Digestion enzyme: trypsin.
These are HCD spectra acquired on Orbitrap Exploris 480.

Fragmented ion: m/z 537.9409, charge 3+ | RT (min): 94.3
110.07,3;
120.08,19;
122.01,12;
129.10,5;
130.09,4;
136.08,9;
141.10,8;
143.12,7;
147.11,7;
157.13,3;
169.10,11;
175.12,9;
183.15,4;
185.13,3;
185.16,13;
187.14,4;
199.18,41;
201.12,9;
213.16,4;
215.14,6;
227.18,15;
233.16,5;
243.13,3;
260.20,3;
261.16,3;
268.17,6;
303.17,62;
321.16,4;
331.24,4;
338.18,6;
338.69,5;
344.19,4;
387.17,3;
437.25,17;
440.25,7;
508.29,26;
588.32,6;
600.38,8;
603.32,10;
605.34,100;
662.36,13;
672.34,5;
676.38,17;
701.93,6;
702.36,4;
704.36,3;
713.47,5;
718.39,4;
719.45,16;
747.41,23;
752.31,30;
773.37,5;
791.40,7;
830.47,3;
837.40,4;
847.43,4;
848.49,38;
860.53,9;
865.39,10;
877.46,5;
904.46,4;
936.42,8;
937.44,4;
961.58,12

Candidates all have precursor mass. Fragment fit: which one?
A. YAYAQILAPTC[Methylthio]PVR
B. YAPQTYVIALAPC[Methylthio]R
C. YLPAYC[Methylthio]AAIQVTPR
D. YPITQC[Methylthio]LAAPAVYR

Select D (YPITQC[Methylthio]LAAPAVYR). b and y ions matched in the spectrum: 1 for A, 1 for B, 1 for C and 13 for D.

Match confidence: high
Fragment ions: 605.34 = y_5 | 303.17 = y_5^2+ | 752.31 = b_6 | 508.29 = y_4 | 747.41 = y_7 | 676.38 = y_6 | 437.25 = y_3 | 169.10 = int. AP | 603.32 = b_5 | 865.39 = b_7 | 136.08 = immonium Y | 175.12 = y_1 | 936.42 = b_8 | 141.10 = int. AP-CO | 440.25 = int. PITQ | 268.17 = int. PAV | 338.18 = y_2 | 215.14 = int. IT | 338.69 = y_6^2+ | 837.40 = a_7 | 187.14 = int. IT-CO | 321.16 = y_2-NH3 | 185.13 = int. LA | 157.13 = int. LA-CO